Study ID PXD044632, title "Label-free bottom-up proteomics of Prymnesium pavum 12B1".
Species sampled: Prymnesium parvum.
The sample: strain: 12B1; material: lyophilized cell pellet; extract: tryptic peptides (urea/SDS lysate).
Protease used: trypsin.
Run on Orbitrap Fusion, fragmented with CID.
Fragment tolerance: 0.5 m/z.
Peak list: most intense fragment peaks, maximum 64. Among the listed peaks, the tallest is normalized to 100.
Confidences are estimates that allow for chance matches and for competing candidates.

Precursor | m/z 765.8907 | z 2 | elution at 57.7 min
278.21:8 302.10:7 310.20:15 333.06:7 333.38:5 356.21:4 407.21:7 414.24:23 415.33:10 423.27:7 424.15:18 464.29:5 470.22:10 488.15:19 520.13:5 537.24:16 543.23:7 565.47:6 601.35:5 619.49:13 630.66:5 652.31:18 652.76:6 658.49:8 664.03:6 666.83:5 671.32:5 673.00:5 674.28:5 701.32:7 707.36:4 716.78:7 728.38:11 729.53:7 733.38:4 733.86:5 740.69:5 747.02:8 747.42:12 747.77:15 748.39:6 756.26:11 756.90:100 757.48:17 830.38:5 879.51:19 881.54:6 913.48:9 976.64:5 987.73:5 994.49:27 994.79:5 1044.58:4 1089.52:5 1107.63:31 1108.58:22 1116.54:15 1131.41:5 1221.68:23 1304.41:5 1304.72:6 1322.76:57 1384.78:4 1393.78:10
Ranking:
* HATLNDTQIINYK (90%)
Calculated monoisotopic mass: 1529.7838 Da; Precursor mass error: -11.1 ppm; Explained intensity: 52%; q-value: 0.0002; Protein match: Clathrin heavy chain linker core motif domain-containing protein (AB1Y20_005213, A0AB34J3M4); Position in protein: 147-159; Taxon: Prymnesium parvum; Precursor neutral mass: 1529.767 Da; Order taken from the database: T3-L4, N5-D6, T7-Q8, N11-Y12
Peak labels:
- 310.20: y2 or b3
- 407.21: y3-NH3
- 423.27: b4
- 424.15: y3
- 537.24: y4 or b5
- 652.31: b6
- 756.90: precursor-H2O^2+
- 879.51: y7
- 881.54: b8
- 994.49: y8 or b9
- 1089.52: b10-H2O
- 1107.63: b10
- 1108.58: y9
- 1221.68: y10 or b11
- 1304.72: y11-H2O
- 1322.76: y11
- 1384.78: b12
- 1393.78: y12